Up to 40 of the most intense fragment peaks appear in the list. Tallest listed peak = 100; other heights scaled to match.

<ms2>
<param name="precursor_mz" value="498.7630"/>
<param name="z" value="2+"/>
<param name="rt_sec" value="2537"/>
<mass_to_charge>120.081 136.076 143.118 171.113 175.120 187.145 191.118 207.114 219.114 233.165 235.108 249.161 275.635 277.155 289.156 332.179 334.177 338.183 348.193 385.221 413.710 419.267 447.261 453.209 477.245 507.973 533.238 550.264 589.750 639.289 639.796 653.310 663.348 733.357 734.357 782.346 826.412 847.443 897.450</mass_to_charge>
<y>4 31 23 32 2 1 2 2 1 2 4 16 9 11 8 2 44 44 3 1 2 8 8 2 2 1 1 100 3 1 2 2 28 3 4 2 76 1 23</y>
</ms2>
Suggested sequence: VAYLPDYR
ID confidence: 0.99
Modifications: none
Theoretical neutral mass: 995.5076 Da
Intensity explained: 92%
From protein: NADH dehydrogenase [ubiquinone] 1 beta subcomplex subunit 11, mitochondrial (NDUFB11, Q9NX14)
Protein positions: 106-113
Organism: Homo sapiens
Precursor neutral mass: 995.511 Da
Fragment assignments:
mz,ion
175.120,y1
338.183,y2
453.209,y3
550.264,y4
275.635,y4^2+
663.348,y5
332.179,y5^2+
826.412,y6
413.710,y6^2+
897.450,y7
171.113,b2
334.177,b3
447.261,b4
533.238,y4-NH3
143.118,a2
419.267,a4
207.114,AY-CO internal
235.108,AY internal
249.161,YL-CO internal
277.155,YL internal
348.193,AYL internal
136.076,imm(Y)

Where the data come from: Taxon: Homo sapiens. The method of fragmentation was HCD.